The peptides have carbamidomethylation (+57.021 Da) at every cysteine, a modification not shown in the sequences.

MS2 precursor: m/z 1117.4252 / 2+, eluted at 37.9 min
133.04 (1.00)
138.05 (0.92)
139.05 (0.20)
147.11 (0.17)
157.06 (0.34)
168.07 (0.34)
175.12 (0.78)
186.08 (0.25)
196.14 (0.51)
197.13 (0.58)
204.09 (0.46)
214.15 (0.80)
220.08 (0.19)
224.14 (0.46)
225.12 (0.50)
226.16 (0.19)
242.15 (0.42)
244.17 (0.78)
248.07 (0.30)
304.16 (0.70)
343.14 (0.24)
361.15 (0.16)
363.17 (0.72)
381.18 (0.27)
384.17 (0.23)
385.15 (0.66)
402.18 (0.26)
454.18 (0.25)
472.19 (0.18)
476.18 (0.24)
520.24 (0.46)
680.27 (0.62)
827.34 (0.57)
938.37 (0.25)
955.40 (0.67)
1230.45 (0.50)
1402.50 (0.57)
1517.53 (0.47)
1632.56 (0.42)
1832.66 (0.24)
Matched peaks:
175.12  y1
304.16  y2
520.24  y4
680.27  y5
827.34  y6
955.40  y7
1230.45  y9
1402.50  y11
1517.53  y12
1632.56  y13
1832.66  y15
242.15  b2
402.18  b3
938.37  y7-NH3
224.14  b2-H2O
225.12  b2-NH3
384.17  b3-H2O
385.15  b3-NH3
472.19  b4-NH3
214.15  a2
220.08  int(CS-CO)
248.07  int(CS)
343.14  int(LCS-H2O)
361.15  int(LCS)
476.18  int(CSLD)
133.04  C(cam) immonium
Potential peptides:
  QLCSLDN[Deamidated]GDCDQFCSEER (prob. 99%)
Molecular formula: C86H132N26O38S3; Error: +0.0 ppm; Intensity explained: 66%; Bonds covered: 12 of 17; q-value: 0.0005; Source protein: Coagulation factor X (F10, F6TDH5); Taxon: Equus caballus; Observed mass: 2232.836 Da

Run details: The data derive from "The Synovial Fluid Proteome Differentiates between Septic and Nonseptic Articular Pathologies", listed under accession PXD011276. organism=Equus caballus. Sample conditions: material: synovial fluid; health: osteochondrosis; extract: ProteoMiner low-abundance protein enrichment, on-bead tryptic digest. Enzyme: trypsin. The instrument used was Q Exactive.